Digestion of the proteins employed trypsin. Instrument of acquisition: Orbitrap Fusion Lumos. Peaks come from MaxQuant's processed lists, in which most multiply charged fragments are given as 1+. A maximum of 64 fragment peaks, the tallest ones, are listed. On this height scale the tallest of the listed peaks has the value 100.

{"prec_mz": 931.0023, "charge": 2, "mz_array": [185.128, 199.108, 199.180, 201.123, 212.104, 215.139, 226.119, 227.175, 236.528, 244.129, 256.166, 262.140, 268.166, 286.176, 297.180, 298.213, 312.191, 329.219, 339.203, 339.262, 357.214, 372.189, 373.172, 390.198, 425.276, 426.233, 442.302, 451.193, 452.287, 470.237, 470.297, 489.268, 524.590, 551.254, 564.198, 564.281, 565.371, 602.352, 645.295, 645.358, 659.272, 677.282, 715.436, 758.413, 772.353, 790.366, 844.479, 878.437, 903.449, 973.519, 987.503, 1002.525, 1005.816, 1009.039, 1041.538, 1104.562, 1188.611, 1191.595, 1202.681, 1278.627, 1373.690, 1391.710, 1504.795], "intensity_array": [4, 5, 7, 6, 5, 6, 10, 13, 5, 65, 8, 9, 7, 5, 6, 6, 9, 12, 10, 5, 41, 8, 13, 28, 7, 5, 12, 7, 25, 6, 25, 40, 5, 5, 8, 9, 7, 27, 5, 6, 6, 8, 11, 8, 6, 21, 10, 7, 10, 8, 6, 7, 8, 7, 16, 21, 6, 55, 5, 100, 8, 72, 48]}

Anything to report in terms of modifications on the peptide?
No, nothing to report.

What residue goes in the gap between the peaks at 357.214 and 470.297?
The match is leucine or isoleucine (L/I): gap 113.083, residue mass 113.084.

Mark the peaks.
185.13 internal AL, 199.18 internal LL-CO, 201.12 internal LS, 226.12 b3-H2O, 227.18 internal LL, 244.13 b3, 256.17 internal AAL, 262.14 y2, 298.21 internal ALL, 329.22 a4, 339.20 b4-H2O, 357.21 b4, 372.19 y3-H2O, 373.17 y3-NH3, 390.20 y3, 442.30 a5, 452.29 b5-H2O, 470.30 b5, 489.27 y4, 565.37 b6-H2O, 602.35 y5, 715.44 y6, 844.48 y7, 973.52 y8, 1104.56 y9, 1191.60 y10, 1278.63 y11, 1373.69 y12-H2O, 1391.71 y12, 1504.80 y13

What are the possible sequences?
TAALLLSSMEELLVQDK, 99%

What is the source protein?
AP-1 accessory protein LAA1 (LAA1, P39526), residues 1053 to 1069.

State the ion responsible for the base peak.
Ion: y11. m/z: 1278.627. Corresponds to the last 11 residues (SSMEELLVQDK), charge 1+.

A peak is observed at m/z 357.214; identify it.
The ion observed at m/z 357.214 is b4. It represents the first 4 residues (TAAL), charge 1+.

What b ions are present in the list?
b3, b4 and b5.